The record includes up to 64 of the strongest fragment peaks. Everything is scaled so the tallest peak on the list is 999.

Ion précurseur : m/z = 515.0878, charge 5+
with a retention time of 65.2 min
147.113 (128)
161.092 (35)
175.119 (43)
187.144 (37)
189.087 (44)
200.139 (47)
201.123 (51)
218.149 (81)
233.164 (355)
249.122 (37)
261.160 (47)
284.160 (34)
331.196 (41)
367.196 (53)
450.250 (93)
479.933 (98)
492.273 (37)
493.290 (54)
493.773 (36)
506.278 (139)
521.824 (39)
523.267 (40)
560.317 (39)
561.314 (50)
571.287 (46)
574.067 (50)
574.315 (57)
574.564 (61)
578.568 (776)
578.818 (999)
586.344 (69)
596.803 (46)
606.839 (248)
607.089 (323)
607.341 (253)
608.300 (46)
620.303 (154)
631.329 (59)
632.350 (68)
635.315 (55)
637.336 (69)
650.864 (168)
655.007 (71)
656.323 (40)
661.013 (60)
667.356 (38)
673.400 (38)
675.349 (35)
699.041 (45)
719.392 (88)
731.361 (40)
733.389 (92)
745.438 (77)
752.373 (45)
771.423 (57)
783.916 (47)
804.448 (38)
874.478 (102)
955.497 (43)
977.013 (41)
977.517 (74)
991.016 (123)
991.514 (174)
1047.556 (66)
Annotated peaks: 147.113 = y1; 218.149 = y2; 521.824 = y11++; 586.344 = y12++; 650.864 = y13++; 719.392 = y14++; 479.933 = y14+++; 783.916 = y15++; 261.160 = b2; 200.139 = y2-H2O; 201.123 = y2-NH3; 233.164 = a2
Proposed peptides:
  FIYNRVVLEHEEVRAGAVSALAK 0.90
Elemental formula: C116H187N33O33
Error: +2.2 ppm
Bond coverage: 8 of 22
Protein match: Coatomer subunit gamma-1 (COPG1, Q9Y678)
Location: 475-497
Measured neutral mass: 2570.403 Da
Residues whose order the peaks leave open: F1-I2, Y3-L8, V13-L21

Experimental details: Species sampled: Homo sapiens. Recorded for this sample: strain: NB4; material: cells; medium: RPMI-1640; method: label-free nanoLC-MS/MS, Q Exactive, Top10 HCD. The proteins underwent trypsin digestion. Acquired with HCD fragmentation.